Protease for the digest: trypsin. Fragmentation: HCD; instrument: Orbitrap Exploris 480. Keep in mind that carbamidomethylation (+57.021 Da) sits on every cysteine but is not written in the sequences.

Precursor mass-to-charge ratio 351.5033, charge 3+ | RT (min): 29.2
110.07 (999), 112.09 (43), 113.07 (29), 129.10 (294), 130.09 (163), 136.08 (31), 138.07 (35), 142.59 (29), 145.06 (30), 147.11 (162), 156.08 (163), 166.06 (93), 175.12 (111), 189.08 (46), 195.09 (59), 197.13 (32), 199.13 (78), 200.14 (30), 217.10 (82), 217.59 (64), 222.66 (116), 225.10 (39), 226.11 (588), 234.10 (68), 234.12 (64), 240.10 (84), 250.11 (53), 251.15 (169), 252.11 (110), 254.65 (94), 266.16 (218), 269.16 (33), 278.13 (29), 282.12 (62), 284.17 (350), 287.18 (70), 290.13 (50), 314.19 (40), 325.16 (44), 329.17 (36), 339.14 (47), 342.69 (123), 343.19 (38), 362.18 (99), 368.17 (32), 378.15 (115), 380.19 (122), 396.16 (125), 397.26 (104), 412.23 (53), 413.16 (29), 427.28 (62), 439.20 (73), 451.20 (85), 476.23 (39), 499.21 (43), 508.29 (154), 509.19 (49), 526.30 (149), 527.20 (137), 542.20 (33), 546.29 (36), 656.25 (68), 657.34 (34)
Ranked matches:
  GGHSGMEIHK, probability 99%
Modifications: none
Formula: C43H69N15O14S
Mass error: +1.1 ppm
Matched intensity: 63%
Bonds covered: 7 of 9
Precursor neutral mass: 1051.488 Da
Order not fixed by the main ion series: G1-H3
Peak annotations: imm H 110.07, y1-H2O 129.10, y1-NH3 130.09, y2^2 142.59, int(SG) 145.06, y1 147.11, int(GH) 195.09, y3^2 199.13, int(HS) 225.10, b3-H2O 234.10, int(IH) 251.15, b3 252.11, y4-H2O^2 254.65, y2-H2O 266.16, int(GHS) 282.12, y2 284.17, y5^2 329.17, b4 339.14, int(EIH-H2O) 362.18, a5 368.17, b5-H2O 378.15, int(EIH) 380.19, b5 396.16, y3 397.26, int(HSGM) 413.16, a6 499.21, y4-H2O 508.29, b6-H2O 509.19, y4 526.30, b6 527.20, b7 656.25, y5 657.34